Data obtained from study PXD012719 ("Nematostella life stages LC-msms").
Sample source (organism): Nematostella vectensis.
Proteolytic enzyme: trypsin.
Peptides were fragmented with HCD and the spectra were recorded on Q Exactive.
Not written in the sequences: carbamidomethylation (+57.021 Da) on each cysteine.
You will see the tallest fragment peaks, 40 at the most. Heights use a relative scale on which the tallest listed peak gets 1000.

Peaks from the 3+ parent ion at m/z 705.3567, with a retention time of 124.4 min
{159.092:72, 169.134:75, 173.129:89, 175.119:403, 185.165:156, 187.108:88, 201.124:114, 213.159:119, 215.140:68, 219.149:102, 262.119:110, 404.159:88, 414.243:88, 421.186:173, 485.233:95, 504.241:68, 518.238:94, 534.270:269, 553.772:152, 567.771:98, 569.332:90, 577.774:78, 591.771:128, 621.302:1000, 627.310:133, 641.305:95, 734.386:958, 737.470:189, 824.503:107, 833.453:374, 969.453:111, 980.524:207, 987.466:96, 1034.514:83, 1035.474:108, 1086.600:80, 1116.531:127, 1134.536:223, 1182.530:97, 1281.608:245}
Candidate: VPFAAHGYGSFFVLSIMDR [probable, 90%]
Mods: none; Molecular formula: C100H144N24O25S; Calculated monoisotopic mass: 2113.0455 Da; Error: +1.3 ppm; Matched intensity: 73%; Species: Nematostella vectensis; Order not fixed by the main ion series: V1-S10, M17-D18
Fragment assignments: 621.30 -> y(5) | 734.39 -> y(6) | 175.12 -> y(1) | 833.45 -> y(7) | 534.27 -> y(4) | 1281.61 -> b(12) | 1134.54 -> b(11) | 980.52 -> y(8) | 421.19 -> y(3) | 185.17 -> int VL-CO | 1116.53 -> b(11)-H2O | 213.16 -> int VL | 201.12 -> int LS | 969.45 -> b(10)-H2O | 567.77 -> b(11)^2 | 987.47 -> b(10) | 485.23 -> b(10)-H2O^2 | 641.31 -> b(12)^2 | 173.13 -> int LS-CO | 404.16 -> y(3)-NH3 | 169.13 -> a(2)